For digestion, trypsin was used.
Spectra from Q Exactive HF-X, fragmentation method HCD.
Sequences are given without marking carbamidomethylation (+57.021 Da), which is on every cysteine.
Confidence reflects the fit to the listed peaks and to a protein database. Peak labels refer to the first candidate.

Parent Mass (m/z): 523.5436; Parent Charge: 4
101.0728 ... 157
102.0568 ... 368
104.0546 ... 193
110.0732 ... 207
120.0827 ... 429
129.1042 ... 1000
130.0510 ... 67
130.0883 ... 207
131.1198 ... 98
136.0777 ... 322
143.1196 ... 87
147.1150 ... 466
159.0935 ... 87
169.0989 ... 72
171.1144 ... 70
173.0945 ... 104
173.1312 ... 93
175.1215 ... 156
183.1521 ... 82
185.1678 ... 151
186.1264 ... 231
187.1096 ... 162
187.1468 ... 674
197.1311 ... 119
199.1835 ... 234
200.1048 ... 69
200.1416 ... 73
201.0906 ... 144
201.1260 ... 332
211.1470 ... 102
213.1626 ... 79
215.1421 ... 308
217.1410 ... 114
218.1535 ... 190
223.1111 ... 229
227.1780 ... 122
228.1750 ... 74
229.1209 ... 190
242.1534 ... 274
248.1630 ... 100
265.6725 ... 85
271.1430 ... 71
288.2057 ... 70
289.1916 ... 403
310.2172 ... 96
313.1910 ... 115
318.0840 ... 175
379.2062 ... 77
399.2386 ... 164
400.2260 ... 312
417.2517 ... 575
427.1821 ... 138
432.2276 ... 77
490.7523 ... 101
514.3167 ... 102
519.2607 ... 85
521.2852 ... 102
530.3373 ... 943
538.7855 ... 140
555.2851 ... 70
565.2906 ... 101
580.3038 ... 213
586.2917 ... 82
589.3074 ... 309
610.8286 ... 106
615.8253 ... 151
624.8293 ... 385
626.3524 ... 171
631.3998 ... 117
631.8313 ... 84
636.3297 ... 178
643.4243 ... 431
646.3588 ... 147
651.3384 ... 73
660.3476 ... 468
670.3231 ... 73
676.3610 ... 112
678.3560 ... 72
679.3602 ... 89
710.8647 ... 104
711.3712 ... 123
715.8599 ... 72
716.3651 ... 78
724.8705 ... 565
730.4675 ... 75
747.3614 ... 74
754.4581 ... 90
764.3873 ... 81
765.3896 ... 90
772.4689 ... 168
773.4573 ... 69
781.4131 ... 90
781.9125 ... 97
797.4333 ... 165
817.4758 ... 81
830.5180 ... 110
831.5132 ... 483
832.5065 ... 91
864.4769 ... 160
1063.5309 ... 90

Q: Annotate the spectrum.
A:
| m/z | ion |
|---|---|
| 147.1150 | y1 +K |
| 218.1535 | y2 +A |
| 289.1916 | y3 +A |
| 417.2517 | y4 +Q |
| 530.3373 | y5 +I |
| 265.6725 | y5²⁺ |
| 643.4243 | y6 +I |
| 772.4689 | y7 +E |
| 186.1264 | b2 +GK |
| 864.4769 | b9 |
| 538.7855 | b11²⁺ +PD |
| 589.3074 | b12²⁺ +T |
| 624.8293 | b13²⁺ +A |
| 660.3476 | b14²⁺ +A |
| 724.8705 | b15²⁺ +E |
| 781.4131 | b16²⁺ +I |
| 129.1042 | y1-H2O |
| 130.0883 | y1-NH3 |
| 200.1416 | y2-H2O |
| 201.1260 | y2-NH3 |
| 399.2386 | y4-H2O |
| 400.2260 | y4-NH3 |
| 754.4581 | y7-H2O |
| 169.0989 | b2-NH3 |
| 580.3038 | b12-H2O²⁺ |
| 615.8253 | b13-H2O²⁺ |
| 651.3384 | b14-H2O²⁺ |
| 715.8599 | b15-H2O²⁺ |
| 271.1430 | int QAA |
| 313.1910 | int IQA |
| 101.0728 | imm Q |
| 102.0568 | imm E |
| 110.0732 | imm H |
| 716.3651 | b15-H2O²⁺ isotope |
| 781.9125 | b16²⁺ isotope |

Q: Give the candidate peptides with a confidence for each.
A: GKGSGLINHPDTAAEIIQAAK, secure, 99%

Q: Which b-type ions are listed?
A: b2, b9, b11, b12, b13, b14, b15 and b16.